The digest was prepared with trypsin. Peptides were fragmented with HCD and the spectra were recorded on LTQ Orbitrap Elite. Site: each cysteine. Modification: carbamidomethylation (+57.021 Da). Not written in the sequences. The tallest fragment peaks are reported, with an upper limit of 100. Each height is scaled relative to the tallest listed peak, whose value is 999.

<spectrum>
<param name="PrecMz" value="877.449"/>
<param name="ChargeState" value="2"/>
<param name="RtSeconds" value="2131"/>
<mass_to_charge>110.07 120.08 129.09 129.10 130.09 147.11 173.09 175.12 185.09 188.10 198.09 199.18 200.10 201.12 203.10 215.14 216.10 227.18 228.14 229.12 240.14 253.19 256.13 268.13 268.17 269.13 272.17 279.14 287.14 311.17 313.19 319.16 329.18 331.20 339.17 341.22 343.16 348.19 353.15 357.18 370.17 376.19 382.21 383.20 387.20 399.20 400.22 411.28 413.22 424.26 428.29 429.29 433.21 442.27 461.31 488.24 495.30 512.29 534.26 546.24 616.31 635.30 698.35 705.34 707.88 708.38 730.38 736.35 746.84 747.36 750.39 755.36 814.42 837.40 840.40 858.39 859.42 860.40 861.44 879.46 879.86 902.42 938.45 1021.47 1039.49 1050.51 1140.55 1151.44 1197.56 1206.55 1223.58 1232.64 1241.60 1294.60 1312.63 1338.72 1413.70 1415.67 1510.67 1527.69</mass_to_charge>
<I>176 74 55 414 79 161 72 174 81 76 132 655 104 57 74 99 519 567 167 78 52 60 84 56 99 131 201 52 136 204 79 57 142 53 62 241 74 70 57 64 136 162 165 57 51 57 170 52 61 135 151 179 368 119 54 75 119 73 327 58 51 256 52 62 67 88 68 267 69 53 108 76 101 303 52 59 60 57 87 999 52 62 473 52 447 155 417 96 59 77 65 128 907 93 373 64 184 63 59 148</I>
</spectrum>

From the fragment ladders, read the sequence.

Taking the precursor at m/z 877.449 with its charge of 2+, we get a neutral mass of 1752.883 Da.

Start at 19.018 (water plus a proton) and follow the y series from the C-terminus:
y1 147.11: +128.09 = K
y3 319.16: +172.05 = a gap, perhaps D + G
y4 376.19: +57.03 = G
y5 433.21: +57.02 = G
y6 534.26: +101.05 = T
y7 635.30: +101.04 = T
y8 736.35: +101.05 = T
y9 837.40: +101.05 = T
y10 938.45: +101.05 = T
y11 1039.49: +101.04 = T
y12 1140.55: +101.06 = T
y13 1241.60: +101.05 = T
y14 1312.63: +71.03 = A
y15 1413.70: +101.07 = T
Remaining mass between the last y ion and MH+: 340.19 = a gap (residues unknown)

b series | from N-terminus | start H+ (1.007):
b2 227.18: +226.17 = possibly L/I + L/I
b3 341.22: +114.04 = N
b4 442.27: +101.05 = T

Combined: [gap 226.17]NTATTTTTTTTGG[gap 172.05]K. These steps give only the mass of each gap.

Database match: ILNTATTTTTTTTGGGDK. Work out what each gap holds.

226.17 = IL (calculated 226.168)
172.05 = GD (calculated 172.048)
Peptide mass: 1752.874 Da (calculated).

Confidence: confident
Fragment assignments: y1 (147.11); y3 (319.16); y4 (376.19); y5 (433.21); y6 (534.26); y7 (635.30); y8 (736.35); y9 (837.40); y10 (938.45); y11 (1039.49); y12 (1140.55); y13 (1241.60); y14 (1312.63); y15 (1413.70); b2 (227.18); b3 (341.22); b4 (442.27); y1-H2O (129.10); y1-NH3 (130.09); y11-H2O (1021.47); y13-H2O (1223.58); y16-H2O²⁺ (755.36); b4-H2O (424.26); b5-H2O (495.30); a2 (199.18); internal TA (173.09); internal TT-H2O (185.09); internal NT-CO (188.10); internal NT-H2O (198.09); internal TT (203.10); internal NT (216.10); internal LN (228.14); internal NTA-H2O (269.13); internal NTA (287.14); internal LNT-H2O (311.17); internal LNT (329.18); internal LNTA (400.22)